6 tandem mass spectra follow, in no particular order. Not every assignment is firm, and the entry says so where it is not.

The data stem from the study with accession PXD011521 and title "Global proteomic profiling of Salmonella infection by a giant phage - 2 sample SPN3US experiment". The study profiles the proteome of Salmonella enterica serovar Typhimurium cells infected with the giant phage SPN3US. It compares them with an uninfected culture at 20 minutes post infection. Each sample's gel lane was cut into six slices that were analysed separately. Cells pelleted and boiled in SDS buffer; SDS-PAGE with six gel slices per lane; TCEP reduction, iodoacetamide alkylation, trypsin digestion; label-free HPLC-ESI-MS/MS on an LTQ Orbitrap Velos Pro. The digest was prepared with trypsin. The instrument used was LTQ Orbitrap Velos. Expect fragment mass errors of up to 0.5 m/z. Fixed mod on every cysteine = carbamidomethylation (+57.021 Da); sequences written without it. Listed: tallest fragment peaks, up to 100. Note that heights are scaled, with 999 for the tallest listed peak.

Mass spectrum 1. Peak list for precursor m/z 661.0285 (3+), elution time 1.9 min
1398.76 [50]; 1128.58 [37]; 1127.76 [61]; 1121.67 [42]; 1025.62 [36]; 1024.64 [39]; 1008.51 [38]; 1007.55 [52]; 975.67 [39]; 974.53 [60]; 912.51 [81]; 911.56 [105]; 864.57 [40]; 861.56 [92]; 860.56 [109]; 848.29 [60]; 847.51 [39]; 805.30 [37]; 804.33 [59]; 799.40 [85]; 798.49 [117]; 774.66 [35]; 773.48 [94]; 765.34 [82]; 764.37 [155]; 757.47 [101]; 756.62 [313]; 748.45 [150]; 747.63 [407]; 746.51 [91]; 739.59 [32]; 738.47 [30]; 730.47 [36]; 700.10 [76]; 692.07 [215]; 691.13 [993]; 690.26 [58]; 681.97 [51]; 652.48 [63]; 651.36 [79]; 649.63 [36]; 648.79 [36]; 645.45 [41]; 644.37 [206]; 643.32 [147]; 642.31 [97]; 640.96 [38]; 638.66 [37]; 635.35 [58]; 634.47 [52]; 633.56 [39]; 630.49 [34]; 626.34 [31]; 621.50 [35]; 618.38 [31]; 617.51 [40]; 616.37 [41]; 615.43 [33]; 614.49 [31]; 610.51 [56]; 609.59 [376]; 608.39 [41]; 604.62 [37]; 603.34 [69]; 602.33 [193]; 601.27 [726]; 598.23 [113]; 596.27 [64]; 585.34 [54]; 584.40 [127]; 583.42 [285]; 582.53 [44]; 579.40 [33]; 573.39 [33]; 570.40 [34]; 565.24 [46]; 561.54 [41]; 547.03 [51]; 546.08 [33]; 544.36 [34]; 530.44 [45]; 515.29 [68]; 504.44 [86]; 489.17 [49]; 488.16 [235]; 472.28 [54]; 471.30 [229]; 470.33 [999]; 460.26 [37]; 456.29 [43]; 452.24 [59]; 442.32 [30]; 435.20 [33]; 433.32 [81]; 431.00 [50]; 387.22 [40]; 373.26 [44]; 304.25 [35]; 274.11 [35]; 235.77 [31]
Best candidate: ASESLIYPLFSW(+3.99)LPVVR - fairly confident
Chemical formula: C95H145N21O25 | Precursor mass error: -4.2 ppm | Observed mass: 1980.064 Da
Matched peaks: 274.11 y2, 373.26 y3, 470.33 y4, 471.30 y4 M+1, 488.16 b5, 489.17 b5 M+1, 504.44 y8²⁺, 583.42 y5, 584.40 y5 M+1, 601.27 b6, 602.33 b6 M+1, 609.59 y10²⁺, 691.13 y11²⁺, 747.63 y12²⁺, 756.62 b13²⁺, 764.37 b7, 765.34 b7 M+1, 773.48 y6, 774.66 y6 M+1, 847.51 y14²⁺, 860.56 y7, 974.53 b9, 975.67 b9 M+1, 1007.55 y8, 1008.51 y8 M+1, 1121.67 b10, 1398.76 b12

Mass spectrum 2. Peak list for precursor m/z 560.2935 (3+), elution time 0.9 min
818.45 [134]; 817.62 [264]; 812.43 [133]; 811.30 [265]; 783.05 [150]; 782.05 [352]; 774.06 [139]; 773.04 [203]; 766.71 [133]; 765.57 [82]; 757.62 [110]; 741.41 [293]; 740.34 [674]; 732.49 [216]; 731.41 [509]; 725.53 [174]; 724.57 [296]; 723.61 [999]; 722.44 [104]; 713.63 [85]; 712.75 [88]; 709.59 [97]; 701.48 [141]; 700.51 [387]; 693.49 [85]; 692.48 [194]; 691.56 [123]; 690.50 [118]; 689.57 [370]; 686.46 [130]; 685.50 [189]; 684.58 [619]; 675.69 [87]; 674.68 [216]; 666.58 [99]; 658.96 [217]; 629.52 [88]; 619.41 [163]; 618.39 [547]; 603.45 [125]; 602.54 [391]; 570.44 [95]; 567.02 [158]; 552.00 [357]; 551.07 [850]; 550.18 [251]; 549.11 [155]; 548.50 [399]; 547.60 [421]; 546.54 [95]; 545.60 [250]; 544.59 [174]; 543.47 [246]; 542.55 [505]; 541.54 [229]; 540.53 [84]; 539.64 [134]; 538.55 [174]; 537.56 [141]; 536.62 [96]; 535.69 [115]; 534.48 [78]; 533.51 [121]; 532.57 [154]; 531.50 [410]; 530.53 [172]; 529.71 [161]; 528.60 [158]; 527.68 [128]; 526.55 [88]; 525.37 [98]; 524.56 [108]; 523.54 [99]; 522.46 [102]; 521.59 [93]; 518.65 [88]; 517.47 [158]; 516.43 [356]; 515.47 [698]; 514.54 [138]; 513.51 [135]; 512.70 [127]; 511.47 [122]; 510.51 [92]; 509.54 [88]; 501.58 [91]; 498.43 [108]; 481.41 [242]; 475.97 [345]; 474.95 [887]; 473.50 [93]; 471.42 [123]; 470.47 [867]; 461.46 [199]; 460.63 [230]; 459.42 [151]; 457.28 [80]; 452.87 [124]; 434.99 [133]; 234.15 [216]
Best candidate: (+26.02)-VEVRDDAHLAALESK - leaning
Observed mass: 1677.859 Da
Matched peaks: 234.15 y2, 434.99 y8²⁺, 470.47 y9²⁺, 474.95 b8²⁺, 531.50 b9²⁺, 567.02 b10²⁺, 602.54 b11²⁺, 618.39 y6, 619.41 y6 M+1, 658.96 b12²⁺, 723.61 b13²⁺, 731.41 y7, 732.49 y7 M+1, 740.34 b6, 741.41 b6 M+1, 811.30 b7, 812.43 b7 M+1

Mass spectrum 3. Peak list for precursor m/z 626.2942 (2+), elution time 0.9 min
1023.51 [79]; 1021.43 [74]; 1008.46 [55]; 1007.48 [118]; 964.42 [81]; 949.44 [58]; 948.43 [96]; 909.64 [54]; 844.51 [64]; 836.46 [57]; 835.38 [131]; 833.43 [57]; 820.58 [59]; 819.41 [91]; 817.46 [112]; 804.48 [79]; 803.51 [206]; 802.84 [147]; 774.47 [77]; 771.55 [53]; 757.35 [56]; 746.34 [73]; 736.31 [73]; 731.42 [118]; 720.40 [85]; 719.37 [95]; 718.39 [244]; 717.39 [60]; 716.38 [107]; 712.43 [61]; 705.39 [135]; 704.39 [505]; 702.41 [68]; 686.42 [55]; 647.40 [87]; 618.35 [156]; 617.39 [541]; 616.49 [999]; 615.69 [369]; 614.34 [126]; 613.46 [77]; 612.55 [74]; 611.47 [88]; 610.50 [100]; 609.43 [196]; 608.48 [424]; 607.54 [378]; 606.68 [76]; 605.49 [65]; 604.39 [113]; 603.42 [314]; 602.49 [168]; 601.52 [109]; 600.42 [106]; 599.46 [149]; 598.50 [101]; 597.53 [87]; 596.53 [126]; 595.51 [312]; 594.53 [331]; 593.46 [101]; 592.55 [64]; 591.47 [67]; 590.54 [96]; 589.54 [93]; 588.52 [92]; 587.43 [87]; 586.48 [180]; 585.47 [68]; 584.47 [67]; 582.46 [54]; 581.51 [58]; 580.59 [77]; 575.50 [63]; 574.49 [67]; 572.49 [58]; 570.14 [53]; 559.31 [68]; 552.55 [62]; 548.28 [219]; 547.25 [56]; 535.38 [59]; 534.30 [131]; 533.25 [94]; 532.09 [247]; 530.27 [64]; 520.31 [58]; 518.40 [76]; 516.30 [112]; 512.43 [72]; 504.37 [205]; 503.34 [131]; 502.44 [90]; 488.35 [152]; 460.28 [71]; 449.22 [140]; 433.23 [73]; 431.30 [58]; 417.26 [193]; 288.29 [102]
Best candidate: DLGM(+31.99)VSEAELR - fairly confident
Chemical formula: C50H86N14O21S | Precursor mass error: -5.9 ppm | Observed mass: 1250.574 Da
Matched peaks: 288.29 y2, 417.26 y3, 449.22 b4, 488.35 y4, 520.31 a5, 530.27 b5-H2O, 548.28 b5, 686.42 y6-H2O, 704.39 y6, 705.39 y6 M+1, 736.31 a7, 746.34 b7-H2O, 803.51 y7, 804.48 y7 M+1, 817.46 b8-H2O, 835.38 b8, 836.46 b8 M+1, 964.42 b9, 1023.51 y9

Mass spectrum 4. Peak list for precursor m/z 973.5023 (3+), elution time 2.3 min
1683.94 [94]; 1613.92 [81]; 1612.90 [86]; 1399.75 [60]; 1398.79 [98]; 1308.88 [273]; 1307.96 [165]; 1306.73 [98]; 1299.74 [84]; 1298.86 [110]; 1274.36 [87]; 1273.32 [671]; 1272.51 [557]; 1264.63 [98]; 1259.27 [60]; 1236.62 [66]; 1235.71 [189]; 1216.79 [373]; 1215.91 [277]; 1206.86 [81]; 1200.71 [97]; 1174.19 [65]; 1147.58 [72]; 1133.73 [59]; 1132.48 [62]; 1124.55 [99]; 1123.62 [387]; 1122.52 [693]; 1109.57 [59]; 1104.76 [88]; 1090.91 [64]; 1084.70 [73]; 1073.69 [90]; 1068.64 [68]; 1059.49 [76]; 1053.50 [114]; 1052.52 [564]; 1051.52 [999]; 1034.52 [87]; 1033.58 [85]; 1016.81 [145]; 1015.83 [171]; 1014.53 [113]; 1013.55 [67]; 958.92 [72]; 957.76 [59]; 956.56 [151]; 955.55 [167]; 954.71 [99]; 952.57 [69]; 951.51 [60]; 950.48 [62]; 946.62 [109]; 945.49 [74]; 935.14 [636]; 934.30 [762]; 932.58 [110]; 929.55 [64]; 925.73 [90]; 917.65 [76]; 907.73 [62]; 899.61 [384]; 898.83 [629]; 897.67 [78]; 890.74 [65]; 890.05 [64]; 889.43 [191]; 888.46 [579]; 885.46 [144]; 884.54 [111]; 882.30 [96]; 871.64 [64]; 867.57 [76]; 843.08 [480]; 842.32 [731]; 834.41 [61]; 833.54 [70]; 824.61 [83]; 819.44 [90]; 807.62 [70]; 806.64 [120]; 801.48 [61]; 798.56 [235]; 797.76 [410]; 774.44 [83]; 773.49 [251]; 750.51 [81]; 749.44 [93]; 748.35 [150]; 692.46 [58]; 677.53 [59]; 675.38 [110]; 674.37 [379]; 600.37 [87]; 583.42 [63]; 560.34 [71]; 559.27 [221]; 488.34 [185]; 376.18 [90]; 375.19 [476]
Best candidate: QATSVIN(+0.98)GIEADVVTLALAYDVDAIAER - fairly confident
Chemical formula: C127H208N32O46 | Precursor mass error: -2.4 ppm | Observed mass: 2917.485 Da
Matched peaks: 375.19 y3, 376.18 y3 M+1, 488.34 y4, 559.27 y5, 560.34 y5 M+1, 600.37 b6, 674.37 y6, 675.38 y6 M+1, 773.49 y7, 774.44 y7 M+1, 801.48 y15-H2O²⁺, 833.54 b17-H2O²⁺, 842.32 b17²⁺, 867.57 b9-H2O, 885.46 b9, 888.46 y8, 889.43 y8 M+1, 890.05 b18-H2O²⁺, 898.83 b18²⁺, 917.65 y17²⁺, 925.73 b19-H2O²⁺, 934.30 b19²⁺, 1014.53 b10, 1033.58 y9-H2O, 1034.52 y9-NH3, 1051.52 y9, 1052.52 y9 M+1, 1073.69 b21²⁺, 1122.52 y10, 1123.62 y10 M+1, 1200.71 b12, 1216.79 y23²⁺, 1235.71 y11, 1236.62 y11 M+1, 1272.51 b25²⁺, 1306.73 y12, 1398.79 b14, 1399.75 b14 M+1, 1612.90 b16, 1613.92 b16 M+1, 1683.94 b17

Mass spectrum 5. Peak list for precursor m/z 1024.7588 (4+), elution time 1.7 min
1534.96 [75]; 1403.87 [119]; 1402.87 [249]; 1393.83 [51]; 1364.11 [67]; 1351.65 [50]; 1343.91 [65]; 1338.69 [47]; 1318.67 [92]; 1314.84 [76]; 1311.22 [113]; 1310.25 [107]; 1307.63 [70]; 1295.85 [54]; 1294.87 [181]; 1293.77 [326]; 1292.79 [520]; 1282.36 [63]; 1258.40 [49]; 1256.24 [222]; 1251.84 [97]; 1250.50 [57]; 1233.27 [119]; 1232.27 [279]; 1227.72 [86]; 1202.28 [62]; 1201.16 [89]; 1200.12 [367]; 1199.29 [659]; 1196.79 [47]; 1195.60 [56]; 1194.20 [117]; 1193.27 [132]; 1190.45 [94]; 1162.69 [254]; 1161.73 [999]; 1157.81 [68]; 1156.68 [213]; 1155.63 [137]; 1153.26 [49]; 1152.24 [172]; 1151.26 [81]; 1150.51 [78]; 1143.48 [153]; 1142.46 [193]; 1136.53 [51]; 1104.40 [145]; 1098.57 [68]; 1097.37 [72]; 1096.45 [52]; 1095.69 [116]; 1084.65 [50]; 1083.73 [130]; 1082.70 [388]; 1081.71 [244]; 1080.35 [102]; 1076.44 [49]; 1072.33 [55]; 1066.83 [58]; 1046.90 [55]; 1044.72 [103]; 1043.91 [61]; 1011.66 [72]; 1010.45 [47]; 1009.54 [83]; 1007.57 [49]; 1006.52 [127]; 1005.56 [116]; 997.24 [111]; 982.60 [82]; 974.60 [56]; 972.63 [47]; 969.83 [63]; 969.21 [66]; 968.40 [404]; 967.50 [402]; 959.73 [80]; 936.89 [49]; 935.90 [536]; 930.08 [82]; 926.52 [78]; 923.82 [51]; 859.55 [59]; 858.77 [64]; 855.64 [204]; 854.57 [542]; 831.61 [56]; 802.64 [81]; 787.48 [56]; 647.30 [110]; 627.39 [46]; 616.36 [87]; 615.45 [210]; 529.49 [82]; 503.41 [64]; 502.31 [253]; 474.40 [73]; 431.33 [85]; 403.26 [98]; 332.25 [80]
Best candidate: APYAVIGDATEEQHLSLHDN(+0.98)HFDNQPIDLPLDVLLGK - tentative; APYAVIGDATEEQ(+0.98)HLSLHDNHFDNQPIDLPLDVLLGK - doubtful; APYAVIGDATEEQHLSLHDNHFDN(+0.98)QPIDLPLDVLLGK - doubtful; APYAVIGDATEEQHLSLHDNHFDNQPIDLPLDVLLGK isolated at M+1 - doubtful
Observed mass: 4095.006 Da
Matched peaks, taking the likeliest candidate: 332.25 b3, 403.26 b4, 502.31 b5, 503.41 b5 M+1, 529.49 y5, 615.45 b6, 616.36 b6 M+1, 627.39 y6-NH3, 787.48 b8, 854.57 y8, 855.64 y8 M+1, 935.90 b25³⁺, 1005.56 b27³⁺, 1080.35 y28³⁺, 1082.70 y10, 1083.73 y10 M+1, 1150.51 b21²⁺, 1151.26 y20²⁺, 1161.73 y31³⁺, 1199.29 y32³⁺, 1232.27 y33³⁺, 1292.79 y12, 1293.77 y12 M+1, 1307.63 y23²⁺, 1310.25 y35³⁺, 1338.69 b24²⁺, 1402.87 b25²⁺ or y13-H2O, 1534.96 y14

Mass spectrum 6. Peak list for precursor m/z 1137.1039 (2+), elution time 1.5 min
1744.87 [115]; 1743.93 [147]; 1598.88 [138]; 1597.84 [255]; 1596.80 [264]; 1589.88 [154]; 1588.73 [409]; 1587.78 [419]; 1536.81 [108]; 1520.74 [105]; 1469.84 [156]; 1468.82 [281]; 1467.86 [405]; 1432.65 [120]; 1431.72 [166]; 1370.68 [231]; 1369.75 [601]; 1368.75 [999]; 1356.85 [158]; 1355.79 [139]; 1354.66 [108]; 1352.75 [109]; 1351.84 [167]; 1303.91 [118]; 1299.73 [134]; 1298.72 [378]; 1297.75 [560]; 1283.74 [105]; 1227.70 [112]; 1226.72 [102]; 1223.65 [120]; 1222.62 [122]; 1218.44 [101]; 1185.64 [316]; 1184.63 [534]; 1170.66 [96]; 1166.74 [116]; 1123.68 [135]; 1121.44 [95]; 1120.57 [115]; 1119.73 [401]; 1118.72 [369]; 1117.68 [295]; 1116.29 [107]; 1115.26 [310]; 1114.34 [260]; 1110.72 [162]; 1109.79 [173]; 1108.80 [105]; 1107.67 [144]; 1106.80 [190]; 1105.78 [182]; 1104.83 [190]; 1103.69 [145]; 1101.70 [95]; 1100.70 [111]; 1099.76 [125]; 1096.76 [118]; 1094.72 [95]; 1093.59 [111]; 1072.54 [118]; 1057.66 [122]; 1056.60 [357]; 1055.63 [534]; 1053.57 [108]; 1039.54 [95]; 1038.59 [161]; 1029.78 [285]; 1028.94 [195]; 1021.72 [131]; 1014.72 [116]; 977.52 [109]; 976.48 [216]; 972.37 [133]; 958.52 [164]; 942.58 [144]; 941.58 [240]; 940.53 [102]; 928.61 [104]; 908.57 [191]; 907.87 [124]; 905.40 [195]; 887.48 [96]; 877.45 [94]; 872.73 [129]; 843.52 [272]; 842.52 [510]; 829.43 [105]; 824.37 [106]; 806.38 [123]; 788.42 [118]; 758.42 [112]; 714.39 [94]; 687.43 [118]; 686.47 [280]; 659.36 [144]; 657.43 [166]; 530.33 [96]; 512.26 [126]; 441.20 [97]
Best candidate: SELEAFEVALENVRPTVE(+14.02)VK - fairly confident
Chemical formula: C101H165N25O34 | Precursor mass error: -0.8 ppm | Observed mass: 2272.193 Da
Matched peaks: 441.20 b4-H2O, 512.26 b5-H2O, 530.33 b5, 659.36 b6-H2O, 686.47 y6, 687.43 y6 M+1, 788.42 b7-H2O, 806.38 b7, 842.52 y7, 843.52 y7 M+1, 872.73 y15²⁺, 877.45 a8, 887.48 b8-H2O, 905.40 b8, 941.58 y8, 942.58 y8 M+1, 958.52 b9-H2O, 976.48 b9, 977.52 b9 M+1, 1038.59 y9-NH3, 1039.54 y9-NH3 M+1, 1055.63 y9, 1056.60 y9 M+1, 1093.59 y19²⁺, 1184.63 y10, 1185.64 y10 M+1, 1297.75 y11, 1298.72 y11 M+1, 1368.75 y12, 1369.75 y12 M+1, 1431.72 b13, 1432.65 b13 M+1, 1467.86 y13, 1468.82 y13 M+1, 1587.78 b14, 1588.73 b14 M+1, 1596.80 y14, 1597.84 y14 M+1, 1743.93 y15, 1744.87 y15 M+1